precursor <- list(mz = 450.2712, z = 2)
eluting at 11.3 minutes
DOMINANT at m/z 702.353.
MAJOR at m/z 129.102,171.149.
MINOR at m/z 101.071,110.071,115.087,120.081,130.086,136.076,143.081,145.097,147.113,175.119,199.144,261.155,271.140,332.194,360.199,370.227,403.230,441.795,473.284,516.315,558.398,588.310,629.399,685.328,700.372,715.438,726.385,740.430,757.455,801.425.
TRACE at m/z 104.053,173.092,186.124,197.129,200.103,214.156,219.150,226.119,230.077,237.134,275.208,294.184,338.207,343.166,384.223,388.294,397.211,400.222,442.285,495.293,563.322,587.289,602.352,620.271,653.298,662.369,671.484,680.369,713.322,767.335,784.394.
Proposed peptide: AAQIIAANK, very strong
Modified residues: none; Formula: C39H70N12O12; Error: +4.7 ppm; Matched intensity: 31%; Backbone bonds with an ion: 7 of 8; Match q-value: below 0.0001; Taxon: Cellulophaga lytica; Neutral mass: 898.528 Da; Stretches of unproven order: none
Identified fragments:
mz,ion
101.071,immonium Q
115.087,a_2
129.102,y_1-H2O
130.086,y_1-NH3
143.081,b_2
147.113,y_1
261.155,y_2
271.140,b_3
332.194,y_3
384.223,b_4
403.230,y_4
516.315,y_5
629.399,y_6
740.430,y_7-NH3
757.455,y_7
Probable co-eluting peptide: VVNDLANR/2 at m/z 450.75, with y_1 175.119, b_2 199.144, y_3 360.199, y_4 473.284, y_5 588.310, y_6 702.353, y_7 801.425

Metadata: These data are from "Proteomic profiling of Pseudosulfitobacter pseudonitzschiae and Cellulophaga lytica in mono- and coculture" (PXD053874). Species listed for the study: Cellulophaga lytica and Pseudosulfitobacter pseudonitzschiae. Sample conditions: material: cells from agar colonies; medium: RMAR agar (1.2% agar). Cleavage enzyme: trypsin. MS/MS on Orbitrap Exploris 480, fragmentation by HCD.